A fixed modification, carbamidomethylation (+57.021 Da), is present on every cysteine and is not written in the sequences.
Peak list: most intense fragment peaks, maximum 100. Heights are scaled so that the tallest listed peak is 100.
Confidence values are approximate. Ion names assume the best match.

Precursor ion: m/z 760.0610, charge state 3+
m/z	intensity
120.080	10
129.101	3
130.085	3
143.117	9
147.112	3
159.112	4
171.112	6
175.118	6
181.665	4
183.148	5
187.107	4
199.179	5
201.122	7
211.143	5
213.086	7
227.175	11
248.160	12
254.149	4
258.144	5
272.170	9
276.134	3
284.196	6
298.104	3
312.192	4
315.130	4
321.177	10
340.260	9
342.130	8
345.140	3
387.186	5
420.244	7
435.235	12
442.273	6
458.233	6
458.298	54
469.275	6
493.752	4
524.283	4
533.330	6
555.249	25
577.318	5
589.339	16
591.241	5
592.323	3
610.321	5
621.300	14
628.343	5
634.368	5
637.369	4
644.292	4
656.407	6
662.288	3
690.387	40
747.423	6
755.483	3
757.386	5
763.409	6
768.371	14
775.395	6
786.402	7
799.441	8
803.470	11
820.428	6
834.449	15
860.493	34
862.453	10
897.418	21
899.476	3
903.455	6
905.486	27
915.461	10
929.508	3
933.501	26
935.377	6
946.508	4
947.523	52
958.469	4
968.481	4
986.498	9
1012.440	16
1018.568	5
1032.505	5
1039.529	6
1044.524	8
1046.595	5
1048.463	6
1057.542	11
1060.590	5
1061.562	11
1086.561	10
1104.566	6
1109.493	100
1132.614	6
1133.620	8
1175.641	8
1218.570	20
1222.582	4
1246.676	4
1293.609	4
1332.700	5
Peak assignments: [(147.11, "y1"), (248.16, "y2"), (458.30, "y4"), (589.34, "y5"), (690.39, "y6"), (803.47, "y7"), (860.49, "y8"), (947.52, "y9"), (1060.59, "y10"), (1175.64, "y11"), (1246.68, "y12"), (171.11, "b2"), (284.20, "b3"), (442.27, "b5"), (775.40, "b8"), (903.46, "b9"), (1032.51, "b10"), (1218.57, "b12"), (129.10, "y1-H2O"), (130.09, "y1-NH3"), (929.51, "y9-H2O"), (610.32, "b7-H2O"), (757.39, "b8-H2O"), (143.12, "a2"), (258.14, "internal-ISG"), (312.19, "internal-PIT"), (345.14, "internal-GTDA"), (387.19, "internal-IGTD"), (120.08, "imm F")]
Candidate: GLIGTDAFQEADISGITMPITK (0.99)
Modified residues: none
Chemical formula: C100H164N24O34S
Matched intensity: 36%
Bonds covered: 16 of 21
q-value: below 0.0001
Source protein: Acetolactate synthase large subunit IlvB1 (ilvB1, P9WG41)
Residues: 140-161
Taxon: Mycobacterium tuberculosis
Probable co-eluting peptide: VGQALSVMEAAIPDEFGEPYR [z=3] - y1 175.12, y3 435.24, b5 469.28, y5 621.30, y6 768.37, b9 915.46, b10 986.50, y8 1012.44, b11 1057.54, y9 1109.49, y10 1222.58, y11 1293.61

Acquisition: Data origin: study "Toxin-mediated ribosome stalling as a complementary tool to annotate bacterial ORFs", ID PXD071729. Sample source (organism): Mycobacterium tuberculosis H37Rv. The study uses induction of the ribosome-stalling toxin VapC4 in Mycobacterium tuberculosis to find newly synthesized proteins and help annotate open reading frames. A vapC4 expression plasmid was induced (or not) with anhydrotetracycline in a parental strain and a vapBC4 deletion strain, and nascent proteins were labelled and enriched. The protease used was trypsin. Instrument for these spectra: Orbitrap Eclipse.